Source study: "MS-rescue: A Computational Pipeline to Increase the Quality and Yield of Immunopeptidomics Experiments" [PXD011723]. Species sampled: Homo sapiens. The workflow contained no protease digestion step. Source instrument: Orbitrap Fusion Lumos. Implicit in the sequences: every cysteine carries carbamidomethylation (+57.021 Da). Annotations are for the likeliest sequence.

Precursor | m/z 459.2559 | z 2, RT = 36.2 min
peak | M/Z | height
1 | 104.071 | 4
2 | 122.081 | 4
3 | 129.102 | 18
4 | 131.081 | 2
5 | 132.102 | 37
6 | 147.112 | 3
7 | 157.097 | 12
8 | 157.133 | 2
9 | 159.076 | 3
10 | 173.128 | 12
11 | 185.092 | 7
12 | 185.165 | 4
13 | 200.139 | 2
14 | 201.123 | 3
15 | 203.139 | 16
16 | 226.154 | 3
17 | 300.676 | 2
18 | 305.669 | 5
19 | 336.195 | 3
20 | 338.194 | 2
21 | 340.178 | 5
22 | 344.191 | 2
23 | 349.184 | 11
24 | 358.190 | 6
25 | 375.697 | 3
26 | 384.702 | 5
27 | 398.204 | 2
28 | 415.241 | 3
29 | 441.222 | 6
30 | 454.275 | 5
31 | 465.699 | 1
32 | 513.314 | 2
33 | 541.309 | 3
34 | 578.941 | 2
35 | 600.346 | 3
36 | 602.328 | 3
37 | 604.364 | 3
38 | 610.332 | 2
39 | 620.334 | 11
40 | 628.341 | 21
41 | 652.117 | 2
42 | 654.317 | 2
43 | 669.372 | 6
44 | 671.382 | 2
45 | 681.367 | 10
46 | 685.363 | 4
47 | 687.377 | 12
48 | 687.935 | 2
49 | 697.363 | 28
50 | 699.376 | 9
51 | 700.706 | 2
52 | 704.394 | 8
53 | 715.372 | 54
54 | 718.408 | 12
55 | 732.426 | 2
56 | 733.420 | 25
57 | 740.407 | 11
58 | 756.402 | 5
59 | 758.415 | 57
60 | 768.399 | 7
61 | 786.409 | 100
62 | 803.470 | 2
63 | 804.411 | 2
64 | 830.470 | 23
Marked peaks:
- int(SA-CO), 131.08
- y1, 132.10
- a2, 157.10
- int(SA), 159.08
- b2, 185.09
- y2, 203.14
- b6-H2O++, 305.67
- b7-H2O++, 349.18
- b7++, 358.19
- b8-H2O++, 384.70
- b4, 454.28
- a5, 513.31
- b5, 541.31
- a6, 600.35
- y6-H2O, 602.33
- b6-H2O, 610.33
- y6, 620.33
- b6, 628.34
- a7, 687.38
- b7-H2O, 697.36
- b7, 715.37
- y7, 733.42
- a8, 758.42
- b8-H2O, 768.40
- b8, 786.41
- y8, 830.47
Top candidate: SPLRSSSAL
Conf.: 0.99
PTMs: none
Chemical formula: C38H68N12O14
Share of listed intensity explained: 73%
Bonds covered: 8 of 8
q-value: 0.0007
From protein: Zinc finger protein 445 (ZNF445, P59923)
Taxon: Homo sapiens
Measured neutral mass: 916.497 Da